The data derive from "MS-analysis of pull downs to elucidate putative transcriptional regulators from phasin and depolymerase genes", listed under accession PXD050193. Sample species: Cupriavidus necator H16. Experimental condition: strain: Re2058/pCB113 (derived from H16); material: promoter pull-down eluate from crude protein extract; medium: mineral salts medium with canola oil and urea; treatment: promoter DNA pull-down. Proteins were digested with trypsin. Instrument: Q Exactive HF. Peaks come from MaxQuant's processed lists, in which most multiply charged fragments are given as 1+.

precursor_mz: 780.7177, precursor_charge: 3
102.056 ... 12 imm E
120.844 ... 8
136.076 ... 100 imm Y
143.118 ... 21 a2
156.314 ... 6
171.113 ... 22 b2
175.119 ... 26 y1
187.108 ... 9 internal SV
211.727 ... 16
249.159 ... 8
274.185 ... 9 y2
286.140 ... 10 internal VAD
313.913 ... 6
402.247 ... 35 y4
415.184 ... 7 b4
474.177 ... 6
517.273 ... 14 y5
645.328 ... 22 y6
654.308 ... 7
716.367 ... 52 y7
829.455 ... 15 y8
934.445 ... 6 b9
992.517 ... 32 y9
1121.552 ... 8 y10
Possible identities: {"VAEDAYSVVADVEYLAQDGAVR": 0.99}
Modifications: none
Molecular formula: C102H158N26O37
Calculated monoisotopic mass: 2339.1281 Da
Error: +1.3 ppm
Matched intensity: 88%
Backbone bonds with an ion: 12 of 21
Precursor neutral mass: 2339.131 Da